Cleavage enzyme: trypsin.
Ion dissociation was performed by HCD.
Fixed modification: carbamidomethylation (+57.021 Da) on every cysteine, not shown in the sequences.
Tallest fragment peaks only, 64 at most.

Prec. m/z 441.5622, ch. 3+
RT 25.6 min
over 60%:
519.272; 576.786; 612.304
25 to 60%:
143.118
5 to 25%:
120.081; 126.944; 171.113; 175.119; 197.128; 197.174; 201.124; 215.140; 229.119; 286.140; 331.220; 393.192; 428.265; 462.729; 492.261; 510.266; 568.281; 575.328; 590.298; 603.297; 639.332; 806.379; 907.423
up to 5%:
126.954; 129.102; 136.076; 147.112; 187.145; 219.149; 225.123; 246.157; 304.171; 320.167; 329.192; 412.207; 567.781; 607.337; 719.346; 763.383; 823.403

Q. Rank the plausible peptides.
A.
- VAN[Deamidated]LTSEFERR - firm

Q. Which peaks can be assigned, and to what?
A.
ion	m/z
imm. F	120.081
a2	143.118
b2	171.113
y1	175.119
internal LT-28	187.145
internal LT-18	197.128
internal N[Deamidated]L-28	201.124
internal LT	215.140
internal N[Deamidated]L	229.119
b3	286.140
y4^2	304.171
y2	331.220
y6^2	412.207
y7^2	462.729
y8-18^2	510.266
y8^2	519.272
y9-18^2	567.781
y9^2	576.786
y4-17	590.298
y10-18^2	603.297
y10^2	612.304
y5-17	719.346
y6-17	806.379
y6	823.403
y7-17	907.423

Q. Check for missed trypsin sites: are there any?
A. Missed after R10; count 1.

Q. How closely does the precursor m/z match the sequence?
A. The calculated m/z comes out at 441.5615, for an error of +1.6 ppm.

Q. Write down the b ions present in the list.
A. b2 and b3.

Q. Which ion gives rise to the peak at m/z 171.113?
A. m/z 171.113 corresponds to b2, i.e. the first 2 residues (VA), charge 1+.